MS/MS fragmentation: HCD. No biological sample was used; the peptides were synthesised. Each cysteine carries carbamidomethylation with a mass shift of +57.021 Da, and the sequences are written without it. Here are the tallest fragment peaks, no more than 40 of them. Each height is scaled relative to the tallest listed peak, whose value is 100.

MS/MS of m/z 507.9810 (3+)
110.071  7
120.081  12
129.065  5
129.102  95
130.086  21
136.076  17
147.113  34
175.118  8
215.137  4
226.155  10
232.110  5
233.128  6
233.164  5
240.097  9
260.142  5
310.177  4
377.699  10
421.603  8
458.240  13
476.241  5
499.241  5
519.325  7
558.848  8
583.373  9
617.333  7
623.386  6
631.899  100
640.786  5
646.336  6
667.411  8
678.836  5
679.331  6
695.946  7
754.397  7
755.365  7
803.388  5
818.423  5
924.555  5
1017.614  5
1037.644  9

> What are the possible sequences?
MKPKITRPPINVK
Posterior probability: 0.99

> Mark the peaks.
129.102 y1-H2O
130.086 y1-NH3
147.113 y1
215.137 IT internal
226.155 KP internal
260.142 b2
421.603 y11(3+)
519.325 y9(2+)
583.373 y10(2+)
623.386 y11-NH3(2+)
631.899 y11(2+)
667.411 y6
695.946 y12(2+)
924.555 y8
1037.644 y9